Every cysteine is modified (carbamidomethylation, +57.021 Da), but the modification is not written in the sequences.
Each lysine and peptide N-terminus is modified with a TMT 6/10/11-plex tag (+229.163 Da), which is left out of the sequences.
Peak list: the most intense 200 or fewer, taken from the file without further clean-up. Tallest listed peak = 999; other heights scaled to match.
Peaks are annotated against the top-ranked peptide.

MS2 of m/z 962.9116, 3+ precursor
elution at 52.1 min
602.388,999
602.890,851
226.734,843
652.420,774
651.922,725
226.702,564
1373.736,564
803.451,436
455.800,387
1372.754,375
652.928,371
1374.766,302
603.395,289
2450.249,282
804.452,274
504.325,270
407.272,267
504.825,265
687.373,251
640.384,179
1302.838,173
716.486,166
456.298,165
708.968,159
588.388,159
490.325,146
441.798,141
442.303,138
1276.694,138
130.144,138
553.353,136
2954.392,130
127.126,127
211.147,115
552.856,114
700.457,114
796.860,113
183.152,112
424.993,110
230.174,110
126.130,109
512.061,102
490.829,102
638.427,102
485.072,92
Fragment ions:
- y_6, 640.38
- y_7, 803.45
- y_12, 1372.75
- b_2, 716.49
- b_3++, 407.27
- b_4++, 455.80
- b_5++, 504.33
- b_6++, 552.86
- b_7++, 602.39
- b_8, 1302.84
- b_8++, 651.92
- int PL-CO, 183.15
- int PL, 211.15
- int PPPVVL, 603.40
- whole tag, 230.17
- reporter, 126.13
- reporter, 127.13
- reporter, 130.14
- b_4++ 13C, 456.30
- b_5++ 13C, 504.83
- b_6++ 13C, 553.35
- b_7++ 13C, 602.89
- b_8++ 13C, 652.42
- b_8++ 13C2, 652.93
- y_7 13C, 804.45
- y_12 13C, 1373.74
Hits:
- KEPPPPVVLVPPLFDYPPLSAR (0.90)
Calculated monoisotopic mass: 2885.6825 Da; Share of listed intensity explained: 68%; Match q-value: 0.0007; Order not fixed by the main ion series: K1-E2, L9-V10, P11-D15, P17-R22

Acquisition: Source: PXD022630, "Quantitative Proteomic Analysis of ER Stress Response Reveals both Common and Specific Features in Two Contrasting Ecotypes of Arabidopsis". In terms of species, the sample is from Arabidopsis thaliana. Experimental condition: material: whole seedlings. Digestion protease: trypsin. The instrument in this experiment was Q Exactive; ions were fragmented by HCD.